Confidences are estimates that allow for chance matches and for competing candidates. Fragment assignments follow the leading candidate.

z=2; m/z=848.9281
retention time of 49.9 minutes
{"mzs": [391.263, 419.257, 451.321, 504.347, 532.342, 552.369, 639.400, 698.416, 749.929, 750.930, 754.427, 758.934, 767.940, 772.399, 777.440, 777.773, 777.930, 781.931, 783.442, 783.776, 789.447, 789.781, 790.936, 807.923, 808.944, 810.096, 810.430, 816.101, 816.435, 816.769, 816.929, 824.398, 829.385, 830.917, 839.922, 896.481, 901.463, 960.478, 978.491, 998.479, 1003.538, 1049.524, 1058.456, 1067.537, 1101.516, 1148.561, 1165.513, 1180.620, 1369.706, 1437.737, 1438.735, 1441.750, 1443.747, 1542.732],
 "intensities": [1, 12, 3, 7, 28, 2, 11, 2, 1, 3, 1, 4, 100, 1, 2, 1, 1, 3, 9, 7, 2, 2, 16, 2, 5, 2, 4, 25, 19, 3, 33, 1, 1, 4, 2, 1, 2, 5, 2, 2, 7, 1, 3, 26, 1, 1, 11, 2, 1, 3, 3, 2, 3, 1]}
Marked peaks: 391.263 = a1, 419.257 = b1, 451.321 = y1, 504.347 = a2, 532.342 = b2, 552.369 = y2, 639.400 = y3, 698.416 = b4-H3PO4, 754.427 = y4, 816.929 = precursor-CH4SO(2+), 839.922 = precursor-H2O(2+), 901.463 = y5, 960.478 = b6-H3PO4, 1058.456 = b6, 1067.537 = y7-H3PO4, 1101.516 = y7-CH4SO, 1148.561 = b8-H3PO4, 1165.513 = y7, 1180.620 = y8-H3PO4
Putative peptide: [+304.2071]-NIPS[+79.9663]M[+15.9949]DSTK[+304.2071]
Confidence: confident, 99%
Lower-ranked matches: -
Modified residues: a TMTpro tag on the N-terminus, phosphorylation on S4, oxidation on M5 and a TMTpro tag on K9 | Theoretical neutral mass: 1695.8400 Da | Bond coverage: 7 of 8 | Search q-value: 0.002

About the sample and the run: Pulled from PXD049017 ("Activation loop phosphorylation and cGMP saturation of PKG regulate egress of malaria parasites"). The specimen is from Plasmodium falciparum 3D7. Conditions of this sample: strain: 3D7; material: schizonts; treatment: compound 2 for 2 h then washout for 15 min; extract: phosphopeptides (SMOAC TiO2 and Fe-NTA), high pH reversed-phase fraction; tmt mix: PKG-GFP control, pkg T695A and pkg T695E lines (rapamycin treated), 3 biological x 2 technical replicates; fraction: 4. Protein cleavage by trypsin. Peptides were fragmented with CID and the spectra were recorded on Orbitrap Eclipse.